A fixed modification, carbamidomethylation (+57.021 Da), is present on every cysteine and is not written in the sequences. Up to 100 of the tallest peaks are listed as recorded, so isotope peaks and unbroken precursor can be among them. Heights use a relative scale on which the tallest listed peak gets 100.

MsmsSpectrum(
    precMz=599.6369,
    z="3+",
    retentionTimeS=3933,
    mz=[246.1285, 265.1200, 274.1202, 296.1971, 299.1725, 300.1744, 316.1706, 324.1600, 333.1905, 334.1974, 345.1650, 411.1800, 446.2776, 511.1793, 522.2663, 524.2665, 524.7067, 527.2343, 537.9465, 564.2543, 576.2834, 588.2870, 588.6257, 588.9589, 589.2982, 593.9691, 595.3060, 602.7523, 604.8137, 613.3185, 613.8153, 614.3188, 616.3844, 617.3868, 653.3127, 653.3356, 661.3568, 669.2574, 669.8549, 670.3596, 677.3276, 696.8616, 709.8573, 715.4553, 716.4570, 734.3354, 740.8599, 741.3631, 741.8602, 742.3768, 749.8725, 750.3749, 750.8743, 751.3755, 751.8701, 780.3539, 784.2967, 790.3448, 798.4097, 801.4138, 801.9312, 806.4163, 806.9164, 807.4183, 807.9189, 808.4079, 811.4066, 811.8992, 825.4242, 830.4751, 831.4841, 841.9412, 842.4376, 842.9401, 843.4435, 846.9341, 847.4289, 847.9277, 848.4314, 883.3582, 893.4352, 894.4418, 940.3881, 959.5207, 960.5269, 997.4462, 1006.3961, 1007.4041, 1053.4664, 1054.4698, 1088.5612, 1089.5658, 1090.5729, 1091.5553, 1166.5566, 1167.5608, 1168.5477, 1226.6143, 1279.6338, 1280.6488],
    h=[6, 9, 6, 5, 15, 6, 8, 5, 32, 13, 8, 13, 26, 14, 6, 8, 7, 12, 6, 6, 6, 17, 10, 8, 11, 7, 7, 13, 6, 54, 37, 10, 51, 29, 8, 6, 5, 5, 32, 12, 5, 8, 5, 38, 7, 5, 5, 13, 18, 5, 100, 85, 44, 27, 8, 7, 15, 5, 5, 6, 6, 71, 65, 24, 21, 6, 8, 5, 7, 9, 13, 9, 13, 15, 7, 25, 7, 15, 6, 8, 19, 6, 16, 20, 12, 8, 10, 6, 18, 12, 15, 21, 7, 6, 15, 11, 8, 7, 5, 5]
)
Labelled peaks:
333.1905  y2 +WK
446.2776  y3 +L
616.3844  y5 +GI
715.4553  y6 +V
830.4751  y7 +D
959.5207  y8 +E
1088.5612  y9 +E
613.3185  y10++ +H
669.8549  y11++ +L
749.8725  y12++ +C
806.4163  y13++ +I
537.9465  y13+++
841.9412  y14++ +A
299.1725  b3 +NAI
316.1706  y2-NH3
604.8137  y10-NH3++
661.3568  y11-NH3++
740.8599  y12-H2O++
741.3631  y12-NH3++
411.1800  b7-NH3++
593.9691  prec-NH3+++
300.1744  int LW
511.1793  int HEED
524.2665  int ICLH
334.1974  y2 M+1
613.8153  y10++ M+1
614.3188  y10++ M+2
617.3868  y5 M+1
670.3596  y11++ M+1
716.4570  y6 M+1
741.8602  y12-NH3++ M+1
750.3749  y12++ M+1
750.8743  y12++ M+2
751.3755  y12++ M+3
806.9164  y13++ M+1
807.4183  y13++ M+2
807.9189  y13++ M+3
842.4376  y14++ M+1
842.9401  y14++ M+2
843.4435  y14++ M+3
960.5269  y8 M+1
1089.5658  y9 M+1
1090.5729  y9 M+2
Best hit: NAICLHEEDVGILWK
P(correct): 65%
Also possible: NAICIHEEDVGLLWK 30%

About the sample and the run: The sample was obtained from Adineta vaga. The digestion used trypsin. What were the spectra measured on? timsTOF Pro.